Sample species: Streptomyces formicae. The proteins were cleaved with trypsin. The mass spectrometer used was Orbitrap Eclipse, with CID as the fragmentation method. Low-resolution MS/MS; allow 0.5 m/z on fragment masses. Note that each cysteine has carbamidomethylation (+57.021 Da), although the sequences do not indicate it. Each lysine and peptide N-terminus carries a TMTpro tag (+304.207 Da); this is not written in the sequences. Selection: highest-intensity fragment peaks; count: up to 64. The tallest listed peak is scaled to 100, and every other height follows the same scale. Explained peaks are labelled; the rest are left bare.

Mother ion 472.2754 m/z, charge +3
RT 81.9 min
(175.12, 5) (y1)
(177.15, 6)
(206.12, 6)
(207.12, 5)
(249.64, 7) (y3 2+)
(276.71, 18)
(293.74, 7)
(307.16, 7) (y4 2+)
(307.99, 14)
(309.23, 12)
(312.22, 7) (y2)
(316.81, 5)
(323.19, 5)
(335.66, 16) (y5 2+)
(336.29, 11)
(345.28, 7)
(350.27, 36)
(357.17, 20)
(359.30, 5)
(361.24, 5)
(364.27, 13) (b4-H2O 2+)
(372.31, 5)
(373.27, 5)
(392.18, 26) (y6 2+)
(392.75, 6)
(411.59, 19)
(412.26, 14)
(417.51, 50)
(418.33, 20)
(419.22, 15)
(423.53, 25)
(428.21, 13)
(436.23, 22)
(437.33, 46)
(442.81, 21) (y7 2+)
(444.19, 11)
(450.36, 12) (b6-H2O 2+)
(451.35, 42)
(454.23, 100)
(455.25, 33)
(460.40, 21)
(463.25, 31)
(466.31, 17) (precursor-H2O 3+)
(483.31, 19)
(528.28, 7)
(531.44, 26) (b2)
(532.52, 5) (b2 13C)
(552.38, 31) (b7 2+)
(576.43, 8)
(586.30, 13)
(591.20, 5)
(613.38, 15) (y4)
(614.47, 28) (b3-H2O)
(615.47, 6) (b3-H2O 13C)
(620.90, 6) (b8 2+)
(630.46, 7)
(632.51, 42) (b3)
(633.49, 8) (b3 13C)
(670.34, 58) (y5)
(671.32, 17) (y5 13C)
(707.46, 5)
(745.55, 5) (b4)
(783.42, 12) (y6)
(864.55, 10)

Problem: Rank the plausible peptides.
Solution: LLTLGDWHR
Confidence in the match: firm
Close rivals: nothing close

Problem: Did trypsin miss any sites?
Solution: No missed cleavages.

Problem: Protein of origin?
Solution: Long-chain-fatty-acid--CoA ligase (KY5_0026c, A0A291QNQ9), residues 300 to 308.

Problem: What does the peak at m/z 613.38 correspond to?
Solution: The annotation at m/z 613.38 is y4, which stands for the last 4 residues (DWHR), charge 1+.